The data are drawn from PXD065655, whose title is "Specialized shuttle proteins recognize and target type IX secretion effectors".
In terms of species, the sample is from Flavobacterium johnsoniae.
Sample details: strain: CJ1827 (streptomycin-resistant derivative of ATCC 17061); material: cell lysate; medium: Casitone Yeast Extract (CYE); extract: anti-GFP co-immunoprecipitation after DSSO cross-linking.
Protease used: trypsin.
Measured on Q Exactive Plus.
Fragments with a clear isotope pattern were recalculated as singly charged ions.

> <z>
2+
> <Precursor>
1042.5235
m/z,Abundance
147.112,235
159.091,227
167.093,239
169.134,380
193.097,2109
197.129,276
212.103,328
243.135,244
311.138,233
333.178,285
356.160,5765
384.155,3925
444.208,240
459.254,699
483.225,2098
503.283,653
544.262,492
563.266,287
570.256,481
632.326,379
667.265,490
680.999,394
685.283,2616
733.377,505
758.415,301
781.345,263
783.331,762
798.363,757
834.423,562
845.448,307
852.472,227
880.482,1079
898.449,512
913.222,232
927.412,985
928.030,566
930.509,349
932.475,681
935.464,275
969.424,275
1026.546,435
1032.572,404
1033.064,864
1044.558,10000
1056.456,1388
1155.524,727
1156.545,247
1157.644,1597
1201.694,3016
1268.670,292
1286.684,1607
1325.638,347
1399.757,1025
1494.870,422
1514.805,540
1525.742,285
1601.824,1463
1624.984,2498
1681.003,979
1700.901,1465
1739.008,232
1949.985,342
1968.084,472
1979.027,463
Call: (cam)-YYVSDLEIPLTTEGLADK
How sure: good, 85%
Next best: something else (speculative, 15%)
PTMs: carbamidomethylation on the N-terminus | Error: -1.8 ppm | Intensity explained: 66% | Bonds covered: 14 of 17 | Source protein: Flagellin biosynthesis protein FlgD (BKM63_19675, A0A1J7CKK8) | Position in protein: 128-145 | Taxon: Flavobacterium johnsoniae | Neutral mass: 2083.032 Da
Labelled peaks:
y1 +K	147.112
y3 +AD	333.178
y5 +GL	503.283
y6 +E	632.326
y7 +T	733.377
y8 +T	834.423
y10 +PL	1044.558
y11 +I	1157.644
y12 +E	1286.684
y13 +L	1399.757
y14 +D	1514.805
y15 +S	1601.824
y16 +V	1700.901
y17^2 +Y	932.475
b2 +(cam)-YY	384.155
b3 +V	483.225
b4 +S	570.256
b5 +D	685.283
b6 +L	798.363
b7 +E	927.412
y10-18	1026.546
y12-18	1268.670
b5-18	667.265
a1	193.097
a2	356.160
internal LE	243.135